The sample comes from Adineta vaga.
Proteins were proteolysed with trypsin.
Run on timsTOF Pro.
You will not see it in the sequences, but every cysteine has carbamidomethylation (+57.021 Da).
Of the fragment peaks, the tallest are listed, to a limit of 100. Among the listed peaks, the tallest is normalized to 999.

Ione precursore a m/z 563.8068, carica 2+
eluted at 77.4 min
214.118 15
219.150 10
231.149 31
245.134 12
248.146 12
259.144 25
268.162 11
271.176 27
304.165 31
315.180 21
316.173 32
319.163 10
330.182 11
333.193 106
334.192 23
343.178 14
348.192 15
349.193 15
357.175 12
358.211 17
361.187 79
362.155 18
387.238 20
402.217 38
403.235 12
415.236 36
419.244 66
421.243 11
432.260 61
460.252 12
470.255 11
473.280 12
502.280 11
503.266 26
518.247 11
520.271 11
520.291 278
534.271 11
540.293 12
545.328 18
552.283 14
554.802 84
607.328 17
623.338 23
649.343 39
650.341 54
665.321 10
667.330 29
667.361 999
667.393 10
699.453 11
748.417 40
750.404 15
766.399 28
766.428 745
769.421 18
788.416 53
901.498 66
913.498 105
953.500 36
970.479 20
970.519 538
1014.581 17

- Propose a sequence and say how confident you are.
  {"GVGFVFTMLR": "confident"}

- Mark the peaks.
  m/z 419.244: y(3)
m/z 520.291: y(4)
m/z 667.361: y(5)
m/z 766.428: y(6)
m/z 913.498: y(7)
m/z 970.519: y(8)
m/z 214.118: b(3)
m/z 361.187: b(4)
m/z 460.252: b(5)
m/z 607.328: b(6)
m/z 271.176: y(2)-NH3
m/z 402.217: y(3)-NH3
m/z 502.280: y(4)-H2O
m/z 503.266: y(4)-NH3
m/z 649.343: y(5)-H2O
m/z 748.417: y(6)-H2O
m/z 953.500: y(8)-NH3
m/z 343.178: b(4)-H2O
m/z 333.193: a(4)
m/z 432.260: a(5)
m/z 554.802: p-H2O(2+)
m/z 245.134: int ML
m/z 304.165: int VGF
m/z 330.182: int VFT-H2O
m/z 348.192: int VFT
m/z 403.235: int VGFV